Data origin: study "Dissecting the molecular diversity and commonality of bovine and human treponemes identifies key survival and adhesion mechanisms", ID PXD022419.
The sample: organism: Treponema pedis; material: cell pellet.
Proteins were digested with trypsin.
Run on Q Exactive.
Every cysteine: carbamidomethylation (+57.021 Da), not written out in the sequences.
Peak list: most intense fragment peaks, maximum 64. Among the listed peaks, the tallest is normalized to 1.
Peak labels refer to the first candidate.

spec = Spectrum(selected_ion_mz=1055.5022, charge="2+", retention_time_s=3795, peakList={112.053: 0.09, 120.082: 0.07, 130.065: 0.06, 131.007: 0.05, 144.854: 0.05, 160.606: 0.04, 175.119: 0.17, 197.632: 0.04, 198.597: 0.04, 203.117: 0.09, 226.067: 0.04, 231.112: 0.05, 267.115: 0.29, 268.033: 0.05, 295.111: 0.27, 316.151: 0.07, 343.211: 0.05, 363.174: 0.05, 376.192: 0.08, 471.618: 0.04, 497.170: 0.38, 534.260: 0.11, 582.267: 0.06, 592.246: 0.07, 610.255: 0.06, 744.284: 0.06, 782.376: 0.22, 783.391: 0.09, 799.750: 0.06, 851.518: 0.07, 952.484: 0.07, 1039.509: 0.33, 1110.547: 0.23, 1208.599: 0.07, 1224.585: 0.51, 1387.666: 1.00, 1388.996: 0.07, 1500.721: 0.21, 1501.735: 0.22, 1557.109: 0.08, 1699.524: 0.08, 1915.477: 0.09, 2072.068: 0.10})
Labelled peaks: 120.08 is imm. F, 175.12 is y1, 231.11 is b2-CH4SO, 267.12 is a2, 295.11 is b2, 316.15 is internal SDL, 376.19 is y3, 497.17 is b4, 534.26 is y5, 592.25 is b5-H2O, 610.26 is b5, 782.38 is y7, 952.48 is y9, 1039.51 is y10, 1110.55 is y11, 1224.59 is y12, 1387.67 is y13, 1500.72 is y14, 1501.74 is y14 isotope
Proposed sequence: M[Oxidation]FSDLIYNASGITFSASNR
Est. probability: 99%
Competing matches: n/a
Modified residues: oxidation on M1 | Molecular formula: C92H140N24O31S | Precursor mass error: +2.9 ppm | Matched intensity: 74% | Bonds covered: 12 of 18 | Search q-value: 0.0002 | From protein: protein-glutamate O-methyltransferase (cheR, S6A8K1) | Position in protein: 12-30 | Residues whose order the peaks leave open: M1-F2, S3-D4, G11-I12, T13-F14, S15-A16, S17-N18